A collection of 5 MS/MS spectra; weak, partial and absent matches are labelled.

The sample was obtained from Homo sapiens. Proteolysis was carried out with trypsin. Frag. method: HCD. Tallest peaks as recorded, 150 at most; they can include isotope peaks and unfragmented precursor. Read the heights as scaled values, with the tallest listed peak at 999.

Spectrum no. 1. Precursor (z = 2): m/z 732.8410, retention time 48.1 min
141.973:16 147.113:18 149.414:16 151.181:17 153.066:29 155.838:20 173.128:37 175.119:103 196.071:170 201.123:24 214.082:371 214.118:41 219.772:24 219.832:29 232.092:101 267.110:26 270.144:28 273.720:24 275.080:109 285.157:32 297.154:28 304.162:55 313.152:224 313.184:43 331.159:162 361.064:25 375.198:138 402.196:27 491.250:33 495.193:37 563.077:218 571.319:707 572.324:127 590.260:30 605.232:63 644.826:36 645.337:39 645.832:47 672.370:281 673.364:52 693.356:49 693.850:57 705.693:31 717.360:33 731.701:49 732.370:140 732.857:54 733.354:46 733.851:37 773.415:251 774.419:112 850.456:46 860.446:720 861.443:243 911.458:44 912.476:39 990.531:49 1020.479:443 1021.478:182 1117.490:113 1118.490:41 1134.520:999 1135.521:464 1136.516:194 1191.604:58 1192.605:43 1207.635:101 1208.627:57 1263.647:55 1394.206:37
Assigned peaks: 173.128 -> internal-TV-CO; 175.119 -> y1; 201.123 -> internal-TV; 214.082 -> b2-H2O; 214.118 -> internal-VN; 232.092 -> b2; 275.080 -> internal-NC(+57.02); 304.162 -> y2; 313.152 -> b3-H2O; 331.159 -> b3; 375.198 -> y3; 571.319 -> y5; 572.324 -> y5 13C; 605.232 -> b5; 672.370 -> y6; 773.415 -> y7; 774.419 -> y7 13C; 860.446 -> y8; 861.443 -> y8 13C; 1020.479 -> y9; 1021.478 -> y9 13C; 1117.490 -> y10-NH3; 1118.490 -> y10-NH3 13C; 1134.520 -> y10; 1135.521 -> y10 13C; 1136.516 -> y10 13C2
Possible identities:
- (+43.01)-STVNC(+57.02)STTPVAER	0.99
Elemental formula: C57H97N19O24S | Precursor error: -0.0 ppm | Measured neutral mass: 1463.667 Da

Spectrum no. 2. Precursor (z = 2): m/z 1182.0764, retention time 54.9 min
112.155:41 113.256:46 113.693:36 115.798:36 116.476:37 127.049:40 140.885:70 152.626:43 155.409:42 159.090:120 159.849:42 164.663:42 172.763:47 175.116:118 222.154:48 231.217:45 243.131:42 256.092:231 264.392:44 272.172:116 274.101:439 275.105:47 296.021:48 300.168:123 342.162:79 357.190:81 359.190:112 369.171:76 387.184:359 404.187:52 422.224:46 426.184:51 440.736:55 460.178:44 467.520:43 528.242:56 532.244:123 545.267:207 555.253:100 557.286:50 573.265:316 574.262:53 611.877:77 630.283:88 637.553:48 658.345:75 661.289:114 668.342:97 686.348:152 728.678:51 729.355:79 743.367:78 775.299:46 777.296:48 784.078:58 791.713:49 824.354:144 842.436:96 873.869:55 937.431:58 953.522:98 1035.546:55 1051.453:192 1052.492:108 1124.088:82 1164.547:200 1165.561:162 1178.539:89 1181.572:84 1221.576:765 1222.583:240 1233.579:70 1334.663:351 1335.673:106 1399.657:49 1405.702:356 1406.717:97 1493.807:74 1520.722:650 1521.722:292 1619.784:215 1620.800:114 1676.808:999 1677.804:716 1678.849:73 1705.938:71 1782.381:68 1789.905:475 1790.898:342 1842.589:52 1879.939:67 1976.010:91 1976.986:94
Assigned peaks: 127.049 -> b2-H2O; 159.090 -> imm W; 175.116 -> y1; 243.131 -> internal-EL; 256.092 -> b3-H2O; 272.172 -> internal-LW-CO; 274.101 -> b3; 275.105 -> b3 13C; 300.168 -> internal-LW; 357.190 -> internal-WLG; 359.190 -> a4; 369.171 -> b4-H2O; 387.184 -> b4; 404.187 -> y3; 532.244 -> y4; 545.267 -> a5; 555.253 -> b5-H2O; 573.265 -> b5; 661.289 -> y5; 668.342 -> b6-H2O; 686.348 -> b6; 743.367 -> b7; 824.354 -> y6; 842.436 -> b8; 937.431 -> y7; 1164.547 -> y9; 1221.576 -> y10; 1222.583 -> y10 13C; 1334.663 -> y11; 1335.673 -> y11 13C; 1405.702 -> y12; 1406.717 -> y12 13C; 1520.722 -> y13; 1521.722 -> y13 13C; 1619.784 -> y14; 1620.800 -> y14 13C; 1676.808 -> y15; 1677.804 -> y15 13C; 1789.905 -> y16; 1790.898 -> y16 13C
Possible identities:
- GSELWLGVDALGLNIYEQNDR with an M+1 precursor	0.90
Elemental formula: C104H160N28O35 | Measured neutral mass: 2362.138 Da (M+1 peak)

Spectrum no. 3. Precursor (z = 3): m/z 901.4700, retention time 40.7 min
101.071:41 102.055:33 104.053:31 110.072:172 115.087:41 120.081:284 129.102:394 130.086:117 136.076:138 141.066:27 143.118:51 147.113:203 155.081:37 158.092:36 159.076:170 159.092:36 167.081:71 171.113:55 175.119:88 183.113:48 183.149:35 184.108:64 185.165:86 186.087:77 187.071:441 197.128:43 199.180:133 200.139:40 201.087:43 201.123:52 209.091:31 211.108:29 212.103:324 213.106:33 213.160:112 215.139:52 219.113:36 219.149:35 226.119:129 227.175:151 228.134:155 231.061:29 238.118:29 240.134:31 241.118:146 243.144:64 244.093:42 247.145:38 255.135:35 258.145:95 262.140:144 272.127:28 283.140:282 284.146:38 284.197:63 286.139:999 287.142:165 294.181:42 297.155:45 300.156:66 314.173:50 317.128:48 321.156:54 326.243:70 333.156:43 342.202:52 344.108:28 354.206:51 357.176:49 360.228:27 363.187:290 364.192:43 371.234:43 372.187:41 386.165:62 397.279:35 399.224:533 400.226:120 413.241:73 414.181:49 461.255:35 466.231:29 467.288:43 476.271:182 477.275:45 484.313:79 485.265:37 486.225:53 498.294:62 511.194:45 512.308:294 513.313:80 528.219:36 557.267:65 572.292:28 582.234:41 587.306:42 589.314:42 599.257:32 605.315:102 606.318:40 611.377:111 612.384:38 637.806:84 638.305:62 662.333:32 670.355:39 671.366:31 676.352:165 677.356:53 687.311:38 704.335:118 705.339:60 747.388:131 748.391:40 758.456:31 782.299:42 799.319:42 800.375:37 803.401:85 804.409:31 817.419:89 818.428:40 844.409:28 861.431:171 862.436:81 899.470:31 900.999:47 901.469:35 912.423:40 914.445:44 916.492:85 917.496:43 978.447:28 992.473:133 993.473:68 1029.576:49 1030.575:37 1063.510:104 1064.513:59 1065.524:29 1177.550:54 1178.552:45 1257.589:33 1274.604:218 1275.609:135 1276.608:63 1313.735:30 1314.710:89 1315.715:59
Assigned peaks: 101.071 -> imm Q; 102.055 -> imm E; 104.053 -> imm M; 120.081 -> imm F; 129.102 -> y1-H2O; 130.086 -> y1-NH3; 143.118 -> internal-AV-CO; 147.113 -> y1; 158.092 -> internal-AN-CO; 159.076 -> a2; 171.113 -> internal-AV; 184.108 -> internal-PN-CO; 185.165 -> internal-VL-CO; 186.087 -> internal-AN; 187.071 -> b2; 197.128 -> internal-IT-H2O; 199.180 -> internal-LL-CO; 201.087 -> internal-AE; 212.103 -> internal-PN; 213.106 -> internal-PN 13C; 213.160 -> internal-VL; 215.139 -> internal-IT; 219.113 -> internal-FA; 219.149 -> internal-VF-CO; 227.175 -> internal-LL; 243.144 -> internal-NK; 244.093 -> internal-QD; 247.145 -> internal-VF; 258.145 -> a3; 262.140 -> y2; 272.127 -> internal-AAE; 283.140 -> internal-PNA; 284.146 -> internal-PNA 13C; 284.197 -> internal-AVL; 286.139 -> b3; 287.142 -> b3 13C; 314.173 -> internal-AEI; 317.128 -> internal-NAM; 326.243 -> internal-VLL; 333.156 -> internal-FAN; 357.176 -> internal-QDL; 360.228 -> internal-LVF; 363.187 -> y3; 364.192 -> y3 13C; 372.187 -> internal-KQD; 386.165 -> internal-NAAE; 397.279 -> internal-AVLL; 399.224 -> b4; 400.226 -> b4 13C; 414.181 -> internal-PNAM; 476.271 -> y4; 477.275 -> y4 13C; 484.313 -> a5; 512.308 -> b5; 513.313 -> b5 13C; 587.306 -> y5-H2O; 599.257 -> internal-PNAMNA; 605.315 -> y5; 606.318 -> y5 13C; 611.377 -> b6; 612.384 -> b6 13C; 637.806 -> y12^2; 638.305 -> y12^2 13C; 676.352 -> y6; 677.356 -> y6 13C; 747.388 -> y7; 748.391 -> y7 13C; 844.409 -> y8-NH3; 861.431 -> y8; 862.436 -> y8 13C; 992.473 -> y9; 993.473 -> y9 13C; 1063.510 -> y10; 1064.513 -> y10 13C; 1065.524 -> y10 13C2; 1177.550 -> y11; 1178.552 -> y11 13C; 1257.589 -> y12-NH3; 1274.604 -> y12; 1275.609 -> y12 13C; 1276.608 -> y12 13C2; 1314.710 -> b12; 1315.715 -> b12 13C
Possible identities:
- DAVLLVFANKQDLPNAMNAAEITDK with an M+1 precursor	0.90
Elemental formula: C118H193N31O39S | Measured neutral mass: 2701.388 Da (M+1 peak)

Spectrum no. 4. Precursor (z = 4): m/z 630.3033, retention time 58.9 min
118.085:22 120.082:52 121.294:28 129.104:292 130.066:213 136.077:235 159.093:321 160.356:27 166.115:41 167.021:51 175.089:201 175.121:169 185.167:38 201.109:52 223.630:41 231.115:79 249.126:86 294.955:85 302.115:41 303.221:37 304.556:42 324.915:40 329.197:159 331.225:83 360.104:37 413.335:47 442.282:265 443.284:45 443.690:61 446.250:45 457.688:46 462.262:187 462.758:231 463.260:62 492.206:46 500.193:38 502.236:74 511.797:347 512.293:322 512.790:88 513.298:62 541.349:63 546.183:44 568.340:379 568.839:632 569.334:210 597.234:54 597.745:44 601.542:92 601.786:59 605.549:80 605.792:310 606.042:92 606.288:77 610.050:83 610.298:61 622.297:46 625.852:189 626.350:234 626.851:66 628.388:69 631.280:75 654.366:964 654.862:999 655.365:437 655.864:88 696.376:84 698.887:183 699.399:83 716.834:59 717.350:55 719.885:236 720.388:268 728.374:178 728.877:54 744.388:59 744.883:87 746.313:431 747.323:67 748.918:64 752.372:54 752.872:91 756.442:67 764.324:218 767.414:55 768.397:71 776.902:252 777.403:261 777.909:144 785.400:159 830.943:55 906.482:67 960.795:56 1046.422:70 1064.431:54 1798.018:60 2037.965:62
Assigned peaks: 120.082 -> imm F; 136.077 -> imm Y; 159.093 -> imm W; 166.115 -> y2^2; 175.121 -> y1; 249.126 -> a2; 331.225 -> y2; 462.262 -> y7^2; 502.236 -> b4-H2O; 511.797 -> y8^2; 568.340 -> y9^2; 597.234 -> b9-H2O^2; 625.852 -> y10^2; 626.350 -> y10^2 13C; 626.851 -> y10^2 13C2; 654.366 -> y11^2; 654.862 -> y11^2 13C; 655.365 -> y11^2 13C2; 655.864 -> y11^2 13C3; 746.313 -> b6-H2O; 747.323 -> b6-H2O 13C; 764.324 -> b6; 906.482 -> y7-NH3; 1046.422 -> b8-H2O; 1064.431 -> b8
Possible identities:
- EFKDEDWNM(+15.99)GDIVYTLTNRR	0.70
- EFKDEDW(+15.99)NMGDIVYTLTNRR	0.20
Measured neutral mass: 2517.184 Da

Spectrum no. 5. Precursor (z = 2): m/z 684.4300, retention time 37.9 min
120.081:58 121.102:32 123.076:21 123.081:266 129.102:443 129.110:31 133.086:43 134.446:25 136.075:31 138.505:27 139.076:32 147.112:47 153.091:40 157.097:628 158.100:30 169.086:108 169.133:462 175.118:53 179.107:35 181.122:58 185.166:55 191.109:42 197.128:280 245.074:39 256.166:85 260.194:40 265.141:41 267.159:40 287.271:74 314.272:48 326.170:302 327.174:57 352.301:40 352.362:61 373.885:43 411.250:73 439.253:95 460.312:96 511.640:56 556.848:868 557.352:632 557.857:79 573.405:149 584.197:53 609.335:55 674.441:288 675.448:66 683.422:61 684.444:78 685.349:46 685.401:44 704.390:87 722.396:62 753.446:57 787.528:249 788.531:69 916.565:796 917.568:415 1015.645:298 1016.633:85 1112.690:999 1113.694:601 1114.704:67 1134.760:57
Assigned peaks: 129.102 -> a1; 147.112 -> y1; 157.097 -> b1; 158.100 -> b1 13C; 169.133 -> internal-VP-CO; 197.128 -> internal-VP; 256.166 -> b2; 260.194 -> y2; 326.170 -> internal-PVE; 327.174 -> internal-PVE 13C; 439.253 -> internal-PVEI; 460.312 -> y4; 556.848 -> y10^2; 557.352 -> y10^2 13C; 557.857 -> y10^2 13C2; 674.441 -> y6; 675.448 -> y6 13C; 787.528 -> y7; 788.531 -> y7 13C; 916.565 -> y8; 917.568 -> y8 13C; 1015.645 -> y9; 1112.690 -> y10; 1113.694 -> y10 13C; 1114.704 -> y10 13C2
Possible identities:
- (+43.01)-IVPVEITISLLK	0.99
Elemental formula: C64H114N14O18 | Precursor error: +1.4 ppm | Measured neutral mass: 1366.845 Da